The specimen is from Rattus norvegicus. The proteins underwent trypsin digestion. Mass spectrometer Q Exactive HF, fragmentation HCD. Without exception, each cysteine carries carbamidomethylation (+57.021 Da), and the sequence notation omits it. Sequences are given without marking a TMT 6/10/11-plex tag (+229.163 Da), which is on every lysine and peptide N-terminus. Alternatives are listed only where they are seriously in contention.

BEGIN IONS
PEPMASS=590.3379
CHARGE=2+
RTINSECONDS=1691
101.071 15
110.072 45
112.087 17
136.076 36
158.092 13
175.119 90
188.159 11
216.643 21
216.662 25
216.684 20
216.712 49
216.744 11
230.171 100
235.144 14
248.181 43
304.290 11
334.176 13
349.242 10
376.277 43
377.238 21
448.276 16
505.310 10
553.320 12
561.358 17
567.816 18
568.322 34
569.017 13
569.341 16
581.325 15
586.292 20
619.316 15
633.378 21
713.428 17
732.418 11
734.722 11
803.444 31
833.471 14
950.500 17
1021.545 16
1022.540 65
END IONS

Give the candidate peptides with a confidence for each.
FAIGSQTAR
Chance of being right: 99%

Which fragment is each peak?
{"Q immonium": 101.07, "R-NH3 immonium": 112.09, "y1-NH3": 158.09, "y1": 175.12, "whole tag": 230.17, "a1": 349.24, "b1": 377.24, "b2": 448.28, "b3": 561.36, "y6": 619.32, "y8": 803.44, "b6": 833.47}

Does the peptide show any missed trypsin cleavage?
No.

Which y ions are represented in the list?
y1, y6 and y8.

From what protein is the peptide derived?
PEST proteolytic signal-containing nuclear protein (Pcnp, Q7TP40), residues 84 to 92.

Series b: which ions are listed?
b1, b2, b3 and b6.